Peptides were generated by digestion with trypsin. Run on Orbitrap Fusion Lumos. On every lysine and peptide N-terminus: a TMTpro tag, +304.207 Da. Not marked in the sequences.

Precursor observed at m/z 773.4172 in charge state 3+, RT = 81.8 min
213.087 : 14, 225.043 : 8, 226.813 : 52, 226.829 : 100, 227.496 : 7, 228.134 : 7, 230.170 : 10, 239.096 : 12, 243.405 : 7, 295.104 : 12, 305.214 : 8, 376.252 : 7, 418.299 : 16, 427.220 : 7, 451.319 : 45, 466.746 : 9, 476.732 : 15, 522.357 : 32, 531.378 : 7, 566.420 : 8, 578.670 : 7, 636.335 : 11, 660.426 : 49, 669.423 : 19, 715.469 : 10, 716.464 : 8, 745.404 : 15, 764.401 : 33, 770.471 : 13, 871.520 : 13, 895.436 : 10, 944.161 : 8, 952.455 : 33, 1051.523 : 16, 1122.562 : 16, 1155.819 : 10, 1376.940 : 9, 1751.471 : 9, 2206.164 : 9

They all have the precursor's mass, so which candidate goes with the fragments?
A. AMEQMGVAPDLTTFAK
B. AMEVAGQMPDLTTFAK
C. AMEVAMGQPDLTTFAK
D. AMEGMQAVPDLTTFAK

A: AMEQMGVAPDLTTFAK. Matches (b and y ions) = 11 for A, 8 for B, 8 for C and 9 for D.

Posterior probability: 0.99
Matched peaks: 451.319 [y1] | 952.455 [b6] | 522.357 [y2] | 669.423 [y3] | 1051.523 [b7] | 1122.562 [b8] | 770.471 [y4] | 871.520 [y5] | 636.335 [b3] | 895.436 [b5] | 305.214 [whole tag] | 228.134 [int(GVA)] | 427.220 [int(PDLT)] | 376.252 [b1]